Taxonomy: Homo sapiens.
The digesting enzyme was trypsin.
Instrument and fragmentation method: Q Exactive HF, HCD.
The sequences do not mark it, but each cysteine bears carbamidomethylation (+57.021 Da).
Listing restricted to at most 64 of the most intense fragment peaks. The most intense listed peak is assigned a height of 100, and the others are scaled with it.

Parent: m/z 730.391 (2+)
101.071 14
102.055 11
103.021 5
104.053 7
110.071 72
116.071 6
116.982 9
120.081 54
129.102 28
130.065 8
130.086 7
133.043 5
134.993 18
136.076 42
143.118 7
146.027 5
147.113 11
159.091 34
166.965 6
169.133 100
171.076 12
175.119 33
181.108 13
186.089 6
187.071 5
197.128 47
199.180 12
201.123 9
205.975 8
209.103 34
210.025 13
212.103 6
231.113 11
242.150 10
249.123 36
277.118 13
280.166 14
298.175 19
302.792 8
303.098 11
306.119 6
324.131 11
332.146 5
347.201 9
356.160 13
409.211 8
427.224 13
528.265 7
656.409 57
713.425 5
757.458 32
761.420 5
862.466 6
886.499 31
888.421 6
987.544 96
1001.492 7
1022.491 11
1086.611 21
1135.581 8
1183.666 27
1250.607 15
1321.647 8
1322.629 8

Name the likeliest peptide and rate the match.
EFPVTETPLVTAR - firm

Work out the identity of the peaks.
102.055 a1 | 120.081 imm(F) | 175.119 y1 | 249.123 a2 | 277.118 b2 | 280.166 int. PVT-18 | 298.175 int. PVT | 332.146 int. TET | 347.201 y3 | 356.160 b3-18 | 528.265 int. PVTET | 656.409 y6 | 757.458 y7 | 886.499 y8 | 987.544 y9 | 1086.611 y10 | 1183.666 y11

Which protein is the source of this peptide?
Versican core protein (VCAN, P13611), residues 512 to 524.

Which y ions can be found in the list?
y1, y3, y6, y7, y8, y9, y10 and y11.

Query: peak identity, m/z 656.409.
For m/z 656.409, the assignment is y6: the last 6 residues (PLVTAR), charge 1+.

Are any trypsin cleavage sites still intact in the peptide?
No site was missed.